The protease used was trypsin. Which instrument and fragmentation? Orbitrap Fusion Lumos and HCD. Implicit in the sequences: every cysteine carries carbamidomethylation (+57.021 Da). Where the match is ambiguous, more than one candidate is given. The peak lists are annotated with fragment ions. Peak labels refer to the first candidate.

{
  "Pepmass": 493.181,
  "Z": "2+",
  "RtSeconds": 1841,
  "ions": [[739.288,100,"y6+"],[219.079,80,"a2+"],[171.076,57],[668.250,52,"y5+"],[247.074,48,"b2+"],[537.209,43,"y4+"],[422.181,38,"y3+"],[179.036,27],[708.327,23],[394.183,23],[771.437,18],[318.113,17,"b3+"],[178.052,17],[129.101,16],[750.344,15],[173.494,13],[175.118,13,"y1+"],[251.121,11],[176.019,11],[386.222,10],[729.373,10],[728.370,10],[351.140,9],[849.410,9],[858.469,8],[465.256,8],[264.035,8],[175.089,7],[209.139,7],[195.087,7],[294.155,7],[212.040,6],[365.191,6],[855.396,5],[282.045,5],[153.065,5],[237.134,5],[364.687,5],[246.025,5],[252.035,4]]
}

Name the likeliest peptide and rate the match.
DMAMDSCR
Est. probability: 99%

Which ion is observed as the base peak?
That's y6+ at m/z 739.288, in other words the last 6 residues (AMDSCR), charge 1+.

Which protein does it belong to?
Multifunctional procollagen lysine hydroxylase and glycosyltransferase LH3 (Plod3, Q9R0E1), residues 376 to 383.